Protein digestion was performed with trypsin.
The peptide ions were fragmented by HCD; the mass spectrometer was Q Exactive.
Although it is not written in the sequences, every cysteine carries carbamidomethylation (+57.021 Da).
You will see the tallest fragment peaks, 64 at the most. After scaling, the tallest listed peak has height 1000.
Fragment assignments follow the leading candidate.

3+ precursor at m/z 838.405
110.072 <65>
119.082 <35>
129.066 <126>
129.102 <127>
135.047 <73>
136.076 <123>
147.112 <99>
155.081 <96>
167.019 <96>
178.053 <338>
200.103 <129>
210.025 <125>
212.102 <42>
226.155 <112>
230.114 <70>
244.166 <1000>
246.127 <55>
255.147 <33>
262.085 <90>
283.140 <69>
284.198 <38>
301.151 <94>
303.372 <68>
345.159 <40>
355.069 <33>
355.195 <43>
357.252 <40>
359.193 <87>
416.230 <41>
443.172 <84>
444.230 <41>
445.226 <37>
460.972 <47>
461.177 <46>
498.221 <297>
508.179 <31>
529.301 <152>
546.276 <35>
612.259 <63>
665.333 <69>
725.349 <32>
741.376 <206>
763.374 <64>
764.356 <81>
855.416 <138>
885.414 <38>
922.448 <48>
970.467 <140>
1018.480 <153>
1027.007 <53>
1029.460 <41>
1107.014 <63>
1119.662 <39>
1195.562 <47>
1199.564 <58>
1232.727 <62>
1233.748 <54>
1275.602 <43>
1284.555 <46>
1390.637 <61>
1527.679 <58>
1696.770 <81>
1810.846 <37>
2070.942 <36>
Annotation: 147.112 y1 +K, 244.166 y2 +P, 359.193 y3 +D, 529.301 y5 +GI, 741.376 y7 +PD, 855.416 y8 +N, 1018.480 y9 +Y, 1275.602 y12 +GSI, 1390.637 y13 +D, 1527.679 y14 +H, 764.356 y14^2+, 885.414 y16^2+ +IE, 970.467 y18^2+ +GI, 1027.007 y19^2+ +I, 1107.014 y20^2+ +C, 129.066 b2 +AG, 200.103 b3 +A, 301.151 b4 +T, 461.177 b5 +C, 129.102 y1-H2O, 226.155 y2-H2O, 283.140 b4-H2O, 443.172 b5-H2O, 212.102 int(NP), 230.114 int(GAT), 262.085 int(TC), 284.198 int(IGI), 498.221 int(PDGID), 110.072 immonium H, 136.076 immonium Y
Shortlist:
- AGATCIGIIEHDGSIYNPDGIDPK	99%
Mods: only the fixed ones
Share of listed intensity explained: 65%
Backbone bonds with an ion: 16 of 23
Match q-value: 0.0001